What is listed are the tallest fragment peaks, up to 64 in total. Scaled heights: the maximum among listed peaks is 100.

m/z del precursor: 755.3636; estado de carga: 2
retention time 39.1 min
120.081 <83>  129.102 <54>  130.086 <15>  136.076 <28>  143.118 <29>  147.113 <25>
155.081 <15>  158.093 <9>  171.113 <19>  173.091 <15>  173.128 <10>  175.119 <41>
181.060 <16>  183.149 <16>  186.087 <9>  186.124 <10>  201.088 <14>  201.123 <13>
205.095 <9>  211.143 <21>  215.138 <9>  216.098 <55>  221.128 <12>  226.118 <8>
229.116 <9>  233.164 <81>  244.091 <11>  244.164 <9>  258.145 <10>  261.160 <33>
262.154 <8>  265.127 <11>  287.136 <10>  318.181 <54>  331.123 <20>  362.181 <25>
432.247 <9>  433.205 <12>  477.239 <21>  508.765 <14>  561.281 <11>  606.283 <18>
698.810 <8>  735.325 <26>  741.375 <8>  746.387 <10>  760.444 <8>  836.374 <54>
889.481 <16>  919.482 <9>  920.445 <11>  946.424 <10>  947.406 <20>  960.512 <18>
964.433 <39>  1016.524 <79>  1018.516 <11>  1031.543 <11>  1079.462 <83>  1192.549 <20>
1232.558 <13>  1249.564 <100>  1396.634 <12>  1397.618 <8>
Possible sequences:
* IFGLDQTEENTSR 99%
PTMs: none
Molecular formula: C63H100N18O25
Precursor mass error: +1.3 ppm
Explained intensity: 58%
Cleavages seen: 11 of 12
Order taken from the database: N10-T11
Marked peaks: 175.119 y1, 262.154 y2, 477.239 y4, 606.283 y5, 735.325 y6, 836.374 y7, 964.433 y8, 1079.462 y9, 1192.549 y10, 1249.564 y11, 1396.634 y12, 261.160 b2, 318.181 b3, 158.093 y1-NH3, 946.424 y8-H2O, 947.406 y8-NH3, 233.164 a2, 143.118 GL-CO internal, 171.113 GL internal, 201.123 LD-CO internal, 216.098 NT internal, 229.116 LD internal, 244.091 DQ internal, 433.205 FGLD internal, 120.081 F immonium

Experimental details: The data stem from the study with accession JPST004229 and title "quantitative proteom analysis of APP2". Taxon: Arabidopsis thaliana. Protease for the digest: trypsin. Which instrument and fragmentation? Orbitrap Exploris 480 and HCD.